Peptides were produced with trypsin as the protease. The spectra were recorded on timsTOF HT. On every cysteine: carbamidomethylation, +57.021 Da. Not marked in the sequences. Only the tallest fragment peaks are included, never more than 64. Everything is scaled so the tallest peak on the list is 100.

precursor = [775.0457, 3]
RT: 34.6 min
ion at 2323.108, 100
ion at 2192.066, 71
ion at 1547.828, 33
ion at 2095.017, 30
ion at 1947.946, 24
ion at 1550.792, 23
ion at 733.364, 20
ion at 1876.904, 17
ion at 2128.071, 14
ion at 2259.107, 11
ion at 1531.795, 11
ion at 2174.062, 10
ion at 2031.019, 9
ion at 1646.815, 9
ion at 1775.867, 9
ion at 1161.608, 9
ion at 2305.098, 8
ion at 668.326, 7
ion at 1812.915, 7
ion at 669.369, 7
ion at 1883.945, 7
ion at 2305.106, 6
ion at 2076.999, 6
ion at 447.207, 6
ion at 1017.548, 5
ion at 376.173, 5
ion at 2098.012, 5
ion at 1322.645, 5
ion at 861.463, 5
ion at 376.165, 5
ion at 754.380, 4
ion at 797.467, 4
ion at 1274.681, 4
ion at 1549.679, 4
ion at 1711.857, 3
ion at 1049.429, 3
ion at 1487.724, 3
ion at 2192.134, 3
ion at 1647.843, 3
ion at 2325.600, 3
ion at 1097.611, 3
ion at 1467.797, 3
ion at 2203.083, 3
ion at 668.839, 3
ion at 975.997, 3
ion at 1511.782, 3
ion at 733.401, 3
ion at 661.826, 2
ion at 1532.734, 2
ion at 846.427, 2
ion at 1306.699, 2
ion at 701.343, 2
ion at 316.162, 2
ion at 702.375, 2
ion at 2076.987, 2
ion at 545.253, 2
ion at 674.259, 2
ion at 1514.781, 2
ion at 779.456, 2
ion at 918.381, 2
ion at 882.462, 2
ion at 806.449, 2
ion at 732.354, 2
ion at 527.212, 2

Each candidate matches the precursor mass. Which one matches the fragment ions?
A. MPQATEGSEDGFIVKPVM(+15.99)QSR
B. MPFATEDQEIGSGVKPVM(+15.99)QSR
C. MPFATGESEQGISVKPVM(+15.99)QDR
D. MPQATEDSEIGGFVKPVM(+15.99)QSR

Option B. Matched b and y ions: 4 for A, 16 for B, 7 for C and 5 for D.

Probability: 99%
Peak identities: 376.165 b3+, 447.207 b4+, 669.369 y6-CH4SO+, 702.375 y13++, 733.364 y6+, 797.467 y7-CH4SO+, 861.463 y7+, 1017.548 y9+, 1049.429 b9+, 1097.611 y11-CH4SO+, 1161.608 y11+, 1274.681 y12+, 1467.797 y14-CH4SO+, 1514.781 y14-NH3+, 1531.795 y14+, 1646.815 y15+, 1711.857 y16-CH4SO+, 1775.867 y16+, 1812.915 y17-CH4SO+, 1876.904 y17+, 1883.945 y18-CH4SO+, 1947.946 y18+, 2031.019 y19-CH4SO+, 2076.999 y19-H2O+, 2095.017 y19+, 2128.071 y20-CH4SO+, 2174.062 y20-H2O+, 2192.066 y20+, 2323.108 precursor+